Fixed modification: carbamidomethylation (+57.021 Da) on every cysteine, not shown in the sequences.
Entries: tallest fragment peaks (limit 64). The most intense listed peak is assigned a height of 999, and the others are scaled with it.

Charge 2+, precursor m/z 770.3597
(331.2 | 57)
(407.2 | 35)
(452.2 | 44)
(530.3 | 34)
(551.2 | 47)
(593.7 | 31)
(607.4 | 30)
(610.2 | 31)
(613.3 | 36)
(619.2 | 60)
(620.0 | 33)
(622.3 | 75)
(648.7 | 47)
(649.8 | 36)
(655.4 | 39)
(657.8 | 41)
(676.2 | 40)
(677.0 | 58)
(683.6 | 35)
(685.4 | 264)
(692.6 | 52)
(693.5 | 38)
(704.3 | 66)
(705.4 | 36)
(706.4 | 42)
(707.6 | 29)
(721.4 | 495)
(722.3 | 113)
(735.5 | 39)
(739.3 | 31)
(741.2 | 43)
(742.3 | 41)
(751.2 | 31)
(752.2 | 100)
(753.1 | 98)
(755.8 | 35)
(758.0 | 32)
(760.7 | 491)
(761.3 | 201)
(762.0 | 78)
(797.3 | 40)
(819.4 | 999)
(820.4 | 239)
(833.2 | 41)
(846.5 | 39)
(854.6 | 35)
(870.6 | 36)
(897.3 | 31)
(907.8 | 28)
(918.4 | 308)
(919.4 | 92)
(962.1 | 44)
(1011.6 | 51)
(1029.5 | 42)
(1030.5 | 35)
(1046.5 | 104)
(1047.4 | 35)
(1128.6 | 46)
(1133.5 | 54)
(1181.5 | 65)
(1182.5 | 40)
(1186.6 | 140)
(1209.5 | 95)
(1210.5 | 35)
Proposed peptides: {"GICYQVPDTVEMK": 0.99}
Molecular formula: C66H106N16O22S2; Theoretical neutral mass: 1538.7109 Da; Precursor mass error: -3.9 ppm; Explained intensity: 57%; Backbone bonds with an ion: 8 of 12; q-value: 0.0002; Protein: LIM and SH3 domain protein Lasp (CGI_10024066, K1QNP7); Position in protein: 165-177; Observed mass: 1538.705 Da
Assignments: 331.2 is b3, 407.2 is y3, 607.4 is y5, 622.3 is b5, 685.4 is y11++, 721.4 is b6, 722.3 is y6, 761.3 is prec-H2O++, 819.4 is y7, 820.4 is y7 isotope, 918.4 is y8, 919.4 is y8 isotope, 1029.5 is y9-NH3, 1030.5 is y9-NH3 isotope, 1046.5 is y9, 1047.4 is y9 isotope, 1133.5 is b10, 1209.5 is y10, 1210.5 is y10 isotope

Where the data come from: The material is from Magallana gigas. Experimental condition: material: gill mitochondria; extract: phosphoprotein-enriched mitochondrial proteins. Protein cleavage by trypsin. Fragment masses are of low resolution, good to about 0.5 m/z.